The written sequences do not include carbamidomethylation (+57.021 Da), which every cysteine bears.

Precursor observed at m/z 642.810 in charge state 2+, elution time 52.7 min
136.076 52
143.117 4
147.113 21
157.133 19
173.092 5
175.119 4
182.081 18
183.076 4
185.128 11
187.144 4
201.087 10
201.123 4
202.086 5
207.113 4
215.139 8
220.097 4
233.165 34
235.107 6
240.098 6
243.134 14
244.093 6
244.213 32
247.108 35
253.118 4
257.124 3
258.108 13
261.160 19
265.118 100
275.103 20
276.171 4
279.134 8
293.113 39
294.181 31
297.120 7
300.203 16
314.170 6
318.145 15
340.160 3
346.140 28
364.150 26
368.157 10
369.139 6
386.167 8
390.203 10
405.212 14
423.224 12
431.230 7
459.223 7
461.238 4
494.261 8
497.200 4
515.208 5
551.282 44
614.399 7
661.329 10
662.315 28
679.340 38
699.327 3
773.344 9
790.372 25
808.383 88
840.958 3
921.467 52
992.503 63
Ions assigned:
| m/z | ion |
|---|---|
| 147.113 | y1 |
| 294.181 | y2 |
| 423.224 | y3 |
| 494.261 | y4 |
| 551.282 | y5 |
| 679.340 | y6 |
| 808.383 | y7 |
| 921.467 | y8 |
| 461.238 | y8(2+) |
| 992.503 | y9 |
| 293.113 | b2 |
| 364.150 | b3 |
| 276.171 | y2-H2O |
| 405.212 | y3-H2O |
| 661.329 | y6-H2O |
| 662.315 | y6-NH3 |
| 790.372 | y7-H2O |
| 275.103 | b2-H2O |
| 346.140 | b3-H2O |
| 459.223 | b4-H2O |
| 773.344 | b7-H2O |
| 265.118 | a2 |
| 157.133 | internal-AL-CO |
| 173.092 | internal-AE-CO |
| 183.076 | internal-AE-H2O |
| 185.128 | internal-AL |
| 201.087 | internal-AE |
| 207.113 | internal-YA-CO |
| 215.139 | internal-LE-CO |
| 235.107 | internal-YA |
| 240.098 | internal-EQ-H2O |
| 243.134 | internal-LE |
| 257.124 | internal-QGA |
| 258.108 | internal-EQ |
| 314.170 | internal-ALE |
| 386.167 | internal-EQGA |
| 136.076 | Imm-Y |
Peptide call: EYALEQGAEFK - firm
PTMs: none; Chemical formula: C58H85N13O20; Calculated mass: 1283.6034 Da; Backbone bonds with an ion: 9 of 10; Source protein: Molybdenum cofactor sulfurase putative (EHI_194600, C4LZX1); Order taken from the database: E1-Y2

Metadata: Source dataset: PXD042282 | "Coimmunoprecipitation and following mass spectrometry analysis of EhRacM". Sample origin: Entamoeba histolytica HM-1:IMSS. Sample details: strain: HM-1:IMSS; material: trophozoites; genotype: empty vector (pEhEx-HA mock); treatment: DSP crosslinking; medium: BIS medium; extract: anti-HA co-immunoprecipitation eluate. Cleaved with trypsin. Measured on Orbitrap Fusion Lumos.